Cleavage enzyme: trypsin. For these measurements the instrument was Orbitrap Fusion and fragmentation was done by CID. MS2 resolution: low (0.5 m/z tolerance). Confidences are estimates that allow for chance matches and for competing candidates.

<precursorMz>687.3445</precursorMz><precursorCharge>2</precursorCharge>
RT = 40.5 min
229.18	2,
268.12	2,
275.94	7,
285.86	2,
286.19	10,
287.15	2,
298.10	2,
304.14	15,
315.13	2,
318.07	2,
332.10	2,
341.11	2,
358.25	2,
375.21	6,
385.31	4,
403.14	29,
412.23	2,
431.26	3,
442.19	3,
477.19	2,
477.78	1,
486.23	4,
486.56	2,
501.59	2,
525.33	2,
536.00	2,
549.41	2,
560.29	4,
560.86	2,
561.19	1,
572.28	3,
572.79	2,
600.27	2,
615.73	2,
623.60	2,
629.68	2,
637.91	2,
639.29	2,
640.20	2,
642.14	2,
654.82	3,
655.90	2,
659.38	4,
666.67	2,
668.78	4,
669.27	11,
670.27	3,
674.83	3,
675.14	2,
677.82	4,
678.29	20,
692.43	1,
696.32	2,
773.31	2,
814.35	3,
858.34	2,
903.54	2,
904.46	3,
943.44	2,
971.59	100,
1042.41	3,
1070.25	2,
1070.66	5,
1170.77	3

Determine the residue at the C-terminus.
Lysine, K.

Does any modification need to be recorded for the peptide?
The answer is no.

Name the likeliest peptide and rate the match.
1. SSEVPNTVEVQGK, 0.99

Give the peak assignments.
332.10 y3, 431.26 y4, 560.29 y5, 659.38 y6, 971.59 y9, 486.23 y9++, 1070.66 y10, 600.27 y11++, 304.14 b3, 403.14 b4, 814.35 b8, 943.44 b9, 1042.41 b10, 286.19 b3-H2O, 385.31 b4-H2O, 375.21 a4, 678.29 precursor-H2O++

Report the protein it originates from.
cGMP-dependent protein kinase (AB1Y20_012674, A0AB34ILH4), residues 334 to 346.

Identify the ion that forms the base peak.
m/z 971.59 represents y9, namely the last 9 residues (PNTVEVQGK), charge 1+.